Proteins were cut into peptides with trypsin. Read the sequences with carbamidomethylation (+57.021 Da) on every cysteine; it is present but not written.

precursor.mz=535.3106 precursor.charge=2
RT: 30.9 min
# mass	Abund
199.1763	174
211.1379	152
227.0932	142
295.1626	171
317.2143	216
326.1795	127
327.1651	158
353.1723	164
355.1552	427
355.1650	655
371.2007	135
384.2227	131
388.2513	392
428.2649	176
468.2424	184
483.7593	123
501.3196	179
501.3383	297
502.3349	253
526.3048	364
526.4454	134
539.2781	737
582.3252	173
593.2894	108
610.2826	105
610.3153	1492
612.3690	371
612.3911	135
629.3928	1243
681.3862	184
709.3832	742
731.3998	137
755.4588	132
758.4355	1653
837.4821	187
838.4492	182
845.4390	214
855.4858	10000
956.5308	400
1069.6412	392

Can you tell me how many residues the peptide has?
Number of residues: 10.

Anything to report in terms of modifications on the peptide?
No modifications to list.

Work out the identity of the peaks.
317.2143 y_3, 388.2513 y_4, 501.3383 y_5, 629.3928 y_6, 758.4355 y_7, 855.4858 y_8, 956.5308 y_9, 612.3690 y_6-NH3, 837.4821 y_8-H2O, 838.4492 y_8-NH3, 526.3048 parent-H2O(2+), 355.1552 int. PEQ, 384.2227 int. QLAA, 468.2424 int. PEQL, 539.2781 int. PEQLA, 610.3153 int. PEQLAA

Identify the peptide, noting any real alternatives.
LTPEQLAAVK
Probability: 0.99

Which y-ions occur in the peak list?
y3, y4, y5, y6, y7, y8 and y9.

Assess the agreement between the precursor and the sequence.
Referenced to the computed m/z of 535.3162, the error is -10.5 ppm.

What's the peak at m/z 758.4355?
The signal at m/z 758.4355 corresponds to y_7, namely the last 7 residues (EQLAAVK), charge 1+.